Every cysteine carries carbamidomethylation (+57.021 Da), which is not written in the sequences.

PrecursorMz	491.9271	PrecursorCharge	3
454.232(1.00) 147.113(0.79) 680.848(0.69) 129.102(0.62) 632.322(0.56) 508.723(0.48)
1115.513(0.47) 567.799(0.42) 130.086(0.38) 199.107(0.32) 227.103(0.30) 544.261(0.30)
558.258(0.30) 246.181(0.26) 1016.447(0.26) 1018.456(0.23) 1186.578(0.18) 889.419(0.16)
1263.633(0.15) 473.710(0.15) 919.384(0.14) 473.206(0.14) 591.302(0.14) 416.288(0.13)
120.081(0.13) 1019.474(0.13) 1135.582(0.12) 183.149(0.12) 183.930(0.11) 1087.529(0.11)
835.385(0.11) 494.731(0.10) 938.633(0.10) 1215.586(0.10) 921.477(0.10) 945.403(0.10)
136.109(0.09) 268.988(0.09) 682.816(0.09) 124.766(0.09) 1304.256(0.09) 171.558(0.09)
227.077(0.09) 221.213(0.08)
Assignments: 454.232 b4 | 147.113 y1 | 680.848 y12 2+ | 129.102 y1-H2O | 632.322 y11 2+ | 567.799 y10 2+ | 130.086 y1-NH3 | 199.107 internal PE-CO | 227.103 internal PE | 246.181 y2 | 1263.633 y11 | 416.288 y4 | 120.081 imm F | 183.149 a2
Ranking:
- IPENDFARDAVVK	99%
Precursor error: -1.9 ppm; Intensity explained: 56%; Bond coverage: 7 of 12; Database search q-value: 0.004; Protein: 60 kDa SS-A/Ro ribonucleoprotein homolog (LOC113494479, A0A7E5VK22); Measured neutral mass: 1472.759 Da

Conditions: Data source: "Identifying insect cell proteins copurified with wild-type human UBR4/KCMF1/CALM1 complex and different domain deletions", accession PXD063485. Sampled organism(s): Trichoplusia ni. Sample conditions: strain: High Five cells; material: purified recombinant human UBR4/KCMF1/CALM1 complex with copurified insect proteins; extract: HisTrap affinity and size-exclusion purification. Digested with trypsin. The mass spectrometer used was Orbitrap Exploris 480, with HCD as the fragmentation method.